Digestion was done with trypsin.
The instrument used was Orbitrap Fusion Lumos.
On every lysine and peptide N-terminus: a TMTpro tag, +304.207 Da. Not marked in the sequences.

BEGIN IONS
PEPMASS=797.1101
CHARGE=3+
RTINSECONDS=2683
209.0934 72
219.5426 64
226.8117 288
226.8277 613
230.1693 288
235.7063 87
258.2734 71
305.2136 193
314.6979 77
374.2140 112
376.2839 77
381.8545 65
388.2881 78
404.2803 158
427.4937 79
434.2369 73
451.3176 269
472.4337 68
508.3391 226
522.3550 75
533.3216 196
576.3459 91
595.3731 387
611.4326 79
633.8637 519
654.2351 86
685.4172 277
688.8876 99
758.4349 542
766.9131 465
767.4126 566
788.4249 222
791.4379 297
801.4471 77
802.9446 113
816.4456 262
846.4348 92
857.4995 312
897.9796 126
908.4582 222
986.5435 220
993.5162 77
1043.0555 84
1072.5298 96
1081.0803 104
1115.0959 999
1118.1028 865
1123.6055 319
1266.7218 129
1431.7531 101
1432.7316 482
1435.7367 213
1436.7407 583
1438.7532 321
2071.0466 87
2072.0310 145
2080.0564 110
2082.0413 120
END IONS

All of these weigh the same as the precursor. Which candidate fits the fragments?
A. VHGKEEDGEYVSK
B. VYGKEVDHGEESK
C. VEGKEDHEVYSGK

Best fit: C
Match counts for b and y ions: 4 for A, 3 for B and 16 for C.

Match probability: 99%
Annotated peaks: 451.3176 -> y1 +K | 508.3391 -> y2 +G | 595.3731 -> y3 +S | 758.4349 -> y4 +Y | 857.4995 -> y5 +V | 986.5435 -> y6 +E | 1123.6055 -> y7 +H | 993.5162 -> y12^2 | 404.2803 -> b1 +V | 533.3216 -> b2 +E | 576.3459 -> b5^2 +GKE | 1266.7218 -> b6 +D | 633.8637 -> b6^2 | 766.9131 -> b8^2 +HE | 816.4456 -> b9^2 +V | 897.9796 -> b10^2 +Y | 376.2839 -> a1 | 791.4379 -> prec-NH3^3 | 305.2136 -> intact tag | 767.4126 -> b8^2 13C